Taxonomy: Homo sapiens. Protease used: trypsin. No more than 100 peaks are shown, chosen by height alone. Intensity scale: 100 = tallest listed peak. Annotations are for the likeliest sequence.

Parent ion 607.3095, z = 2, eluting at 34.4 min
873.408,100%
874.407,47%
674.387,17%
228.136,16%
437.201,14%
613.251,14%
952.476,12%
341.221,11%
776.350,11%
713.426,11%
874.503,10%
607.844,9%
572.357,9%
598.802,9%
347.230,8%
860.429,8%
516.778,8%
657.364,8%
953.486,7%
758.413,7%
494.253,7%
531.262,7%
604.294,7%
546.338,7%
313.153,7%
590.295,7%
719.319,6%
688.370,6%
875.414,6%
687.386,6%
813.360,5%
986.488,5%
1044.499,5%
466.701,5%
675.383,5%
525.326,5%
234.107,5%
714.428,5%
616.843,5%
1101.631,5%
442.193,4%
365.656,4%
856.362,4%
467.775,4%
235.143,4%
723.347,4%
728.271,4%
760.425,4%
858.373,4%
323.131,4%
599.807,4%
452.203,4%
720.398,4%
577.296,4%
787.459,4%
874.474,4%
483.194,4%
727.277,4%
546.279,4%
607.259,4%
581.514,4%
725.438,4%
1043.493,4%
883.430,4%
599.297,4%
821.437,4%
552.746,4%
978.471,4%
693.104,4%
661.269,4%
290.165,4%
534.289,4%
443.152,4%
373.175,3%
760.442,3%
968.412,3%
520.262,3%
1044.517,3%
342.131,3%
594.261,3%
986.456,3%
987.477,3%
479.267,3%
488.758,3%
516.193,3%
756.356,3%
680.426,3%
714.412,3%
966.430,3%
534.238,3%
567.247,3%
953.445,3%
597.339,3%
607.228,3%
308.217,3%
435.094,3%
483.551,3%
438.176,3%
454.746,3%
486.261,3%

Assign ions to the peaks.
b2: 228.136
b3: 341.221
y8++: 437.201
prec-NH3++: 598.802
y5: 604.294
internal PGDEVD: 613.251
y6: 719.319
y7: 776.350
y8-NH3: 856.362
y8: 873.408
y8 M+1: 874.407
y8 M+2: 875.414
b9: 953.445
y9: 986.488
y10: 1043.493

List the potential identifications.
1. [Carbamidomethyl]-LGLPGDEVDNK (85%)
2. something unlisted (15%)

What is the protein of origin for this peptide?
DNA-dependent protein kinase catalytic subunit (PRKDC, P78527), residues 2705 to 2715.

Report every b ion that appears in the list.
b2, b3 and b9.